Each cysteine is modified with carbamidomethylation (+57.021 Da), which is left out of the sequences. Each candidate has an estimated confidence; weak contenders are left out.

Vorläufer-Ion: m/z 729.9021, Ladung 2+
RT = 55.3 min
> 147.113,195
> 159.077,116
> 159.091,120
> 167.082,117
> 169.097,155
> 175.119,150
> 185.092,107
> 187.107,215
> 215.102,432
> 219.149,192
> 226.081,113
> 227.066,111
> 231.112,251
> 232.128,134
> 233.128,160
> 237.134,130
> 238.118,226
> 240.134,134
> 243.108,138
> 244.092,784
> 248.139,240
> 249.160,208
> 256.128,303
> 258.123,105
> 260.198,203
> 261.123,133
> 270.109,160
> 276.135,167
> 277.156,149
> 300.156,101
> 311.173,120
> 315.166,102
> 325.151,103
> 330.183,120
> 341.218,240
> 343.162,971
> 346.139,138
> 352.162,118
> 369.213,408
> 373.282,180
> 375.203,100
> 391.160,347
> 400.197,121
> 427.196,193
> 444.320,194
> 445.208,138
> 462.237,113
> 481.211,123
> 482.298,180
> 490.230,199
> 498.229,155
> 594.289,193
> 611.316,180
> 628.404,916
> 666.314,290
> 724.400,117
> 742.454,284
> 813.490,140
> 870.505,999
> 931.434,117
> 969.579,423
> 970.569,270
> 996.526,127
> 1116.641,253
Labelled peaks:
  147.113 y1 +K
  260.198 y2 +L
  373.282 y3 +L
  444.320 y4 +A
  628.404 y6 +PS
  742.454 y7 +N
  813.490 y8 +A
  870.505 y9 +G
  969.579 y10 +V
  1116.641 y11 +F
  215.102 b2 +VD
  343.162 b3 +Q
  490.230 b4 +F
  325.151 b3-H2O
  187.107 a2
  315.166 a3
  462.237 a4
  159.077 int. SA
  167.082 int. PS-H2O
  185.092 int. PS
  238.118 int. PSA-H2O
  243.108 int. GAN
  244.092 int. DQ
  248.139 int. QF-CO
  256.128 int. PSA
  276.135 int. QF
  369.213 int. PSAL
  375.203 int. QFV
  391.160 int. DQF
  482.298 int. PSALL
Best match: VDQFVGANPSALLK, probability 0.99
Error: +1.2 ppm
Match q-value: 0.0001
Source protein: Thioredoxin (MMYC01_201612, A0A175WBW5)
Observed mass: 1457.790 Da

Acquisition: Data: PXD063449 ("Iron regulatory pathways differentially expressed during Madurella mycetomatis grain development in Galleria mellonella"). Organism(s): Madurella mycetomatis. Sample conditions: strain: MM55; material: mycelia; treatment: iron limitation; time: 7 days; medium: iron-deplete yeast nitrogen base with glucose and glutamine, pH 6.5; extract: SDS lysate, FASP tryptic digest. Proteins were digested with trypsin. Spectra were recorded on Q Exactive using HCD fragmentation.